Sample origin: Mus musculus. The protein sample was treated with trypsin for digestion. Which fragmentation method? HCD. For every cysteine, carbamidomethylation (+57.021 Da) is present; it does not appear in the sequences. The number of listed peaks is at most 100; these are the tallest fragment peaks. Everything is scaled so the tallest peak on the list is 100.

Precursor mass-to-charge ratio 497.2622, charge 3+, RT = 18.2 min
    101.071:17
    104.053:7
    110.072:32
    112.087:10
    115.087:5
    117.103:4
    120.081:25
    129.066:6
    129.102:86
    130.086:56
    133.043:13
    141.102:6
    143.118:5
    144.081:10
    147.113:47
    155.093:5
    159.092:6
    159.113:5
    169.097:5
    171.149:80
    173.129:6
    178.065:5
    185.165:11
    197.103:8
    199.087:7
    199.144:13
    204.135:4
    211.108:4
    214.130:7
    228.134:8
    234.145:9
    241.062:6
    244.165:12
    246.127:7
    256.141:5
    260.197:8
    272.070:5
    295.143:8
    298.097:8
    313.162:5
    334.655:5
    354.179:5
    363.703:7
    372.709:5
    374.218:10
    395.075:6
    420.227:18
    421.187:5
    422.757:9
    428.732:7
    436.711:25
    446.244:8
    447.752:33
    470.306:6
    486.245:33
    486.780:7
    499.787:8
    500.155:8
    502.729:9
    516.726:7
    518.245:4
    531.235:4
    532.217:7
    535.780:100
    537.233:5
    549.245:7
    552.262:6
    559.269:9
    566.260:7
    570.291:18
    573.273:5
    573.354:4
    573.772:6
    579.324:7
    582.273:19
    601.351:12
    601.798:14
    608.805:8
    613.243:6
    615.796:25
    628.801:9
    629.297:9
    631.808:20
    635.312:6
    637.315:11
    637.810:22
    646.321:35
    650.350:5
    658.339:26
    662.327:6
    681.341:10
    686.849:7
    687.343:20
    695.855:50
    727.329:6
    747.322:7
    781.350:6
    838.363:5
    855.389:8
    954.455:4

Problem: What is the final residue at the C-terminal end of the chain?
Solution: Lysine (K).

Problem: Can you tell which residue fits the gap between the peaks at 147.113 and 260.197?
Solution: The observed gap, 113.084, agrees with the residue mass of leucine or isoleucine (L/I), 113.084.

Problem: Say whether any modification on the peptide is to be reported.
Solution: Nope.

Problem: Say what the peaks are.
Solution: b9++ 535.780 | y1-H2O 129.102 | a2 171.149 | y1-NH3 130.086 | y11++ 695.855 | y1 147.113 | y10++ 646.321 | b10++ 615.796 | y10-NH3++ 637.810 | y11-NH3++ 687.343 | y3 420.227 | imm(Q) 101.071 | b2 199.144 | imm(C(cam)) 133.043 | y10-H2O++ 637.315 | imm(R-NH3) 112.087 | y2 260.197 | y11-H2O++ 686.849 | b7++ 428.732 | int. RVDC 531.235

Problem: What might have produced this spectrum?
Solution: VVQCGRRVDCLK (0.99)

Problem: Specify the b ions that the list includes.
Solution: b2, b7, b9 and b10.

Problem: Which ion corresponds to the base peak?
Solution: Peak m/z 535.780 -> b9++: the first 9 residues (VVQCGRRVD), charge 2+.